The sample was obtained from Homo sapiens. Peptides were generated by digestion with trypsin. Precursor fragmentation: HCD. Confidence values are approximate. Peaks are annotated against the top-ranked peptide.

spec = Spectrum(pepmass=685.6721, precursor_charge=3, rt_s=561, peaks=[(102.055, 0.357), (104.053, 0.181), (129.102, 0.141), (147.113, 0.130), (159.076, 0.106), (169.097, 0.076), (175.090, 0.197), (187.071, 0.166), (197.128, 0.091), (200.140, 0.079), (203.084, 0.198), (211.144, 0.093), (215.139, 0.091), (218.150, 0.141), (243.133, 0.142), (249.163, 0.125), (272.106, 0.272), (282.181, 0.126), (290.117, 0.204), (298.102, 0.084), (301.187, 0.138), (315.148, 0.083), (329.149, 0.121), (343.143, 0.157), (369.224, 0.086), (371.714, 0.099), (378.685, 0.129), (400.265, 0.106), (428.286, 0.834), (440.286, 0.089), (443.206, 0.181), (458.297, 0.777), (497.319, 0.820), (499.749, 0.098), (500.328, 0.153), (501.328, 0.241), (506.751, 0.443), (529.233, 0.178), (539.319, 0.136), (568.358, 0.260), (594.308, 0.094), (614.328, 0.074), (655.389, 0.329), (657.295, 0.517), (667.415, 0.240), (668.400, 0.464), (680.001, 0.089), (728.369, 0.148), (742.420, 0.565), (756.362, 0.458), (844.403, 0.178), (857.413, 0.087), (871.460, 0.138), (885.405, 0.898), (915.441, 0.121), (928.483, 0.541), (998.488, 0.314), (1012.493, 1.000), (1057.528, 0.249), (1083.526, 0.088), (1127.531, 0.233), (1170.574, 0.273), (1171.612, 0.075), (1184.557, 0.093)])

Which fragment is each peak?
y1	147.11
y3	400.27
y4	497.32
y4^2	249.16
y5	568.36
y6	655.39
y7	742.42
y7^2	371.71
y8	871.46
y9	928.48
y10	1057.53
b4	529.23
b5	657.30
b5^2	329.15
b6	756.36
b6^2	378.69
b7	885.41
b7^2	443.21
b8	998.49
b8^2	499.75
b9	1127.53
b10	1184.56
y1-H2O	129.10
a6	728.37
a7	857.41
p-NH3^3	680.00
int(SA)	159.08
int(AP)	169.10
int(EG)	187.07
int(EL-CO)	215.14
int(EL)	243.13
Imm-E	102.06

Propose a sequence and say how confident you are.
RDQEQVELEGESSAPPRK (99%)

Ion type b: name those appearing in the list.
b4, b5, b6, b7, b8, b9 and b10.

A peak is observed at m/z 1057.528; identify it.
mz=1057.528; ion=y10; description=the last 10 residues (EGESSAPPRK), charge 1+

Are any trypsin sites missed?
Yes, 2: after R1 and R17.

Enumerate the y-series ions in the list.
y1, y3, y4, y5, y6, y7, y8, y9 and y10.